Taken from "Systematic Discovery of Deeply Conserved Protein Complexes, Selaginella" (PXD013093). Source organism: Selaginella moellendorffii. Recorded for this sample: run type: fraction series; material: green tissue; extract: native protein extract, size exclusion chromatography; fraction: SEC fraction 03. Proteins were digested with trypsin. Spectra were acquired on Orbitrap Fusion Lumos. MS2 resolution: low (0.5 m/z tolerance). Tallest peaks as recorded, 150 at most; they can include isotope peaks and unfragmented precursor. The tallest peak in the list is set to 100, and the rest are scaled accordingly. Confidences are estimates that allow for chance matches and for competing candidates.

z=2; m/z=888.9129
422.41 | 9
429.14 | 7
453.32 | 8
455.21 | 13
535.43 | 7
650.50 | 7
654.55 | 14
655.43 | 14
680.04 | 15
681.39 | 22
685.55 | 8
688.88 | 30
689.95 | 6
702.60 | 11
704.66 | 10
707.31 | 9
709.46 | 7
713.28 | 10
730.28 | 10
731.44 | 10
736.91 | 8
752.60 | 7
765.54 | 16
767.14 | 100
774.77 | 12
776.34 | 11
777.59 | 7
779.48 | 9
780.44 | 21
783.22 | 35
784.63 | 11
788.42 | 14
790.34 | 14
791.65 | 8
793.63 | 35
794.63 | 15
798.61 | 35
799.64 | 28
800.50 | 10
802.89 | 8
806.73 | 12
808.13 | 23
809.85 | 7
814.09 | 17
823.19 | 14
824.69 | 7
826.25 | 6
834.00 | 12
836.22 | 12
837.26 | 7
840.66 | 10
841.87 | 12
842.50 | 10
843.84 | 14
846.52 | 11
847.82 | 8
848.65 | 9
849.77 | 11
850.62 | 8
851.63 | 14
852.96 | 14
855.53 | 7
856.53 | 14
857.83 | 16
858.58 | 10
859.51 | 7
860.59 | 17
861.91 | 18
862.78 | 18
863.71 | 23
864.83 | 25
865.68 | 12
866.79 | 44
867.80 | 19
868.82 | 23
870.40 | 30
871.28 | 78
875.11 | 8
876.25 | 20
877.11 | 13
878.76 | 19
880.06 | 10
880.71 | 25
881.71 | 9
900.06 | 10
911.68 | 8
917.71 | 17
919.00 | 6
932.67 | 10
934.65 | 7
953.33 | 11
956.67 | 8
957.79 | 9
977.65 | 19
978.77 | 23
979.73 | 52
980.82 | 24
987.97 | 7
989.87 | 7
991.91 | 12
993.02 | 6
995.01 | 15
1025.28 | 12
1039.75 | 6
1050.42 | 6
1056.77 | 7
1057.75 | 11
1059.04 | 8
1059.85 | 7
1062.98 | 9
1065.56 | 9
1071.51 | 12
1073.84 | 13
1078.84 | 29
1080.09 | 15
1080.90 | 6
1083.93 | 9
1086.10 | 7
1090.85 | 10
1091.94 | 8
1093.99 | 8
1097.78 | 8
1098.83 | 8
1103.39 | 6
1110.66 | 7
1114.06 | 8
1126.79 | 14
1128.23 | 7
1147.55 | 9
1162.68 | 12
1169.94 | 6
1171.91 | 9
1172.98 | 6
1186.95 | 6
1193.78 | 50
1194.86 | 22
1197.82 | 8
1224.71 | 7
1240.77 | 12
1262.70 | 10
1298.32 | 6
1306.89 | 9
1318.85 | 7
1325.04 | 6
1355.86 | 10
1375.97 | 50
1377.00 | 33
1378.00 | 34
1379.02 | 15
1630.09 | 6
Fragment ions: 422.41 [y(3)], 453.32 [b(4)-H2O], 535.43 [y(4)], 650.50 [y(5)], 765.54 [y(6)], 767.14 [y(13)^2], 798.61 [b(7)], 824.69 [y(14)^2], 880.06 [precursor-H2O^2], 979.73 [y(8)], 980.82 [y(8) M+1], 1078.84 [y(9)], 1193.78 [y(10)], 1194.86 [y(10) M+1], 1224.71 [b(11)-H2O], 1306.89 [y(11)], 1355.86 [b(12)]
Peptide: EDPELDVVDDDIFQK
Certainty: high
Alternative assignments: nothing close
Modified residues: none; Calculated mass: 1775.8101 Da; Precursor mass error: +0.6 ppm; Explained intensity: 19%; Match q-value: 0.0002; Stretches of unproven order: P3-E4, V8-D9, F13-K15